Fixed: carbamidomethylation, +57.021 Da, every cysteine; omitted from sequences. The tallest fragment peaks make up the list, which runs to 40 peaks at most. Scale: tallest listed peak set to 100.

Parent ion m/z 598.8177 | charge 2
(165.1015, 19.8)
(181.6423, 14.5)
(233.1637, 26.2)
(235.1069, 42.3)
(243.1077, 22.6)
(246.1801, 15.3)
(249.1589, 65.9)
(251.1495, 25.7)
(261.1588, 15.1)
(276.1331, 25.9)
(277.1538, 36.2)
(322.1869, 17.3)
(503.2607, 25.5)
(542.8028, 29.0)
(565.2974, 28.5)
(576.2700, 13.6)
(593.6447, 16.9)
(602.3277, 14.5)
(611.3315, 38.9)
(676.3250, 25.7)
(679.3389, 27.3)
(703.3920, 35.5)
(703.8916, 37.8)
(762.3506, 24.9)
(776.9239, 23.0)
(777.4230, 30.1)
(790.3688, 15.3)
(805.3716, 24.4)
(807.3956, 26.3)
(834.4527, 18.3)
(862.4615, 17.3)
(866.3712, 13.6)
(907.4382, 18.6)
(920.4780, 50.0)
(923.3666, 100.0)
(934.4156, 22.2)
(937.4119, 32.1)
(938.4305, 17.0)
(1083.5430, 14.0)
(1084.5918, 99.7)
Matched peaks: 249.1589 -> a2 | 277.1538 -> b2 | 565.2974 -> y5 | 679.3389 -> y6 | 790.3688 -> y7-NH3 | 807.3956 -> y7 | 920.4780 -> y8 | 1083.5430 -> y9
Top hit: LYLQNPAYSK
Assignment confidence: 99%
Modified residues: none | Elemental formula: C56H85N13O16 | Calculated mass: 1195.6237 Da | Error: -2.4 ppm | Explained intensity: 23% | Bond coverage: 5 of 9 | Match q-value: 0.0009 | Protein's organism: Saccharomyces cerevisiae | Precursor neutral mass: 1195.621 Da

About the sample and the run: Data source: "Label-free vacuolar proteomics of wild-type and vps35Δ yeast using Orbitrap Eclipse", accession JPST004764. Sampled organism(s): Saccharomyces cerevisiae. Conditions of this sample: strain: BY4741; material: isolated vacuoles; genotype: vps35 deletion; time: stationary phase. The sample was digested using trypsin. Setup: Orbitrap Eclipse, HCD.